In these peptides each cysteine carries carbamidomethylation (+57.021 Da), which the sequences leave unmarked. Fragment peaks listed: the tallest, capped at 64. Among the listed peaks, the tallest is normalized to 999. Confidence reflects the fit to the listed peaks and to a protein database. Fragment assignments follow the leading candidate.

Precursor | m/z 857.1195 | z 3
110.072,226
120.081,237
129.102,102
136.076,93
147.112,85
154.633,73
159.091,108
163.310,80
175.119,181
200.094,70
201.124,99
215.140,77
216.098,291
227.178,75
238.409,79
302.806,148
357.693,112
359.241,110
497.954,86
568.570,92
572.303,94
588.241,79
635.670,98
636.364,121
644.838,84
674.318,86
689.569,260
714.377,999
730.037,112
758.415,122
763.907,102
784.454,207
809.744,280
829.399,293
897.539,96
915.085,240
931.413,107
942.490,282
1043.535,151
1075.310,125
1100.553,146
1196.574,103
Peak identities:
m/z 175.119: y1 +R
m/z 359.241: y3 +AI
m/z 714.377: y6 +PEE
m/z 357.693: y6^2
m/z 829.399: y7 +D
m/z 942.490: y8 +L
m/z 1043.535: y9 +T
m/z 1100.553: y10 +G
m/z 216.098: b2 +TN
m/z 572.303: b5 +LDK
m/z 784.454: b7 +LV
m/z 897.539: b8 +I
m/z 763.907: b14^2
m/z 215.140: int TL
Peptide: TNLDKLVIDLETNGTLDPEEAIR (confidence 0.99)
PTMs: none | Chemical formula: C110H185N29O41 | Mass error: +3.3 ppm | Cleavages seen: 11 of 22 | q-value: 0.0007 | Neutral mass: 2568.337 Da

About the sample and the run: Protein digestion was performed with trypsin.